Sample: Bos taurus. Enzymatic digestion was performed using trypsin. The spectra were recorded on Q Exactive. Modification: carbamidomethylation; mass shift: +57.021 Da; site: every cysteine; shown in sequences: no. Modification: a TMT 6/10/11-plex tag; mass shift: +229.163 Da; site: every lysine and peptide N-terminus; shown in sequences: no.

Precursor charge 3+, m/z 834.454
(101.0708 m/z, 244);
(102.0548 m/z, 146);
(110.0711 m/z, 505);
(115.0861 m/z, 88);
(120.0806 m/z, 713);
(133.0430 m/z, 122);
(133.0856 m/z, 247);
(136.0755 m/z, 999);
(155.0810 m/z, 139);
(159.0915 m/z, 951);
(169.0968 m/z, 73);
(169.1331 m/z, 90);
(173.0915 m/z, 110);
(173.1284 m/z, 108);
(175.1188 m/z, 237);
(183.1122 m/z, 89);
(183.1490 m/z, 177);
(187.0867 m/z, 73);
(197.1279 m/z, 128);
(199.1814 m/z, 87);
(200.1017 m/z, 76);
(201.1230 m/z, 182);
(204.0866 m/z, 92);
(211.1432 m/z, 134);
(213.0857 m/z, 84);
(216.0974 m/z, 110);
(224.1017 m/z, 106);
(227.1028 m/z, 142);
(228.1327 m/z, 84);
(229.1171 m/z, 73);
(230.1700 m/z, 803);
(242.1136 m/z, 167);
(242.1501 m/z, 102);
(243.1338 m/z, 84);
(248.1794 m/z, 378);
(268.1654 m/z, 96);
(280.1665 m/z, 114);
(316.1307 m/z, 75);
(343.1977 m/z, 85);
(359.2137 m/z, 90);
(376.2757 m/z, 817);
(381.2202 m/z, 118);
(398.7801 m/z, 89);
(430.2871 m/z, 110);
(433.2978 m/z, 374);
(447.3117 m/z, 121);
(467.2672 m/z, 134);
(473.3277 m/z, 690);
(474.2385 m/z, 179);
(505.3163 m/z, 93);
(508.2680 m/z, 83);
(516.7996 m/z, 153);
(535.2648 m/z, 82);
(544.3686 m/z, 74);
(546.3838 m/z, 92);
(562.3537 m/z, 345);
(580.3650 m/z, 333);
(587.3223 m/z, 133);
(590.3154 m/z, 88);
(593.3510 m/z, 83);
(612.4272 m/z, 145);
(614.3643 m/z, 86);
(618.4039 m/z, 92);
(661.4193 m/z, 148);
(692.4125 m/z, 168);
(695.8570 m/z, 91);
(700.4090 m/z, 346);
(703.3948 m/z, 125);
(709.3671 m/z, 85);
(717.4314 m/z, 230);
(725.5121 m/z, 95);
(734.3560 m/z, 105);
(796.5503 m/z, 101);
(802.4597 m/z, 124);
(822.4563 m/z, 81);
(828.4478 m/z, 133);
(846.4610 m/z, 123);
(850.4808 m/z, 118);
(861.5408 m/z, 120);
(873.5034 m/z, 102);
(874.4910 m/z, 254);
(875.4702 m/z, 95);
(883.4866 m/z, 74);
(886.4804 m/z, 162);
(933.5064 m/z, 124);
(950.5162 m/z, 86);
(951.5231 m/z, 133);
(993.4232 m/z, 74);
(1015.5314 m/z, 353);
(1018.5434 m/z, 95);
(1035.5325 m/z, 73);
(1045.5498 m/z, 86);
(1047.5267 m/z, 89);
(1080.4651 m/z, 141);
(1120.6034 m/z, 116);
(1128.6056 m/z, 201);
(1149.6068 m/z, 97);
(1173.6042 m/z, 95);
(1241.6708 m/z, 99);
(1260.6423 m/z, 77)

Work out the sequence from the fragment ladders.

Taking the precursor at m/z 834.454 with its charge of 3+, we get a neutral mass of 2500.340 Da.

Reading from the C-terminal end, the y series starts at water plus a proton (19.018):
y1 376.2757: +357.2579 = K(+229.16)
y2 433.2978: +57.0221 = G
y3 580.3650: +147.0672 = F
y4 717.4314: +137.0664 = H
y5 846.4610: +129.0296 = E
y7 1045.5498: +199.0888 = a gap (could be A + Q, in either order)
y8 1173.6042: +128.0544 = Q
y9 1260.6423: +87.0381 = S
End of the y ladder to MH+: 1240.71 = a gap, left open

b ions in order from the N-terminus, measured from a proton (1.007):
b1 359.2137: +358.2064 = E with the terminal +229.16
b2 474.2385: +115.0248 = D
b3 587.3223: +113.0838 = L/I
b4 700.4090: +113.0867 = L/I
b5 886.4804: +186.0714 = W
b6 1015.5314: +129.0510 = E
b7 1128.6056: +113.0742 = L/I

Between the cleavages of b 1128.6056 and y 1260.6423, by the precursor mass: 113.11 = L/I

From these steps alone: EDLLWELLSQ[gap 199.0888]EHFGK. Leu and Ile weigh the same, so both are written L.

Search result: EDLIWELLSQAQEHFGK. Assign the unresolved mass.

199.0888 = AQ (calculated 199.096)
Peptide mass: 2500.337 Da (calculated).

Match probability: 99%
Marked peaks:
101.07	Q immonium
102.05	E immonium
110.07	H immonium
120.08	F immonium
159.09	W immonium
230.17	whole tag
359.21	b1+
376.28	y1+
433.30	y2+
474.24	b2+
562.35	y3-H2O+
580.37	y3+
587.32	b3+
700.41	b4+
717.43	y4+
828.45	parent-H2O+++
846.46	y5+
886.48	b5+
1015.53	b6+
1045.55	y7+
1128.61	b7+
1173.60	y8+
1260.64	y9+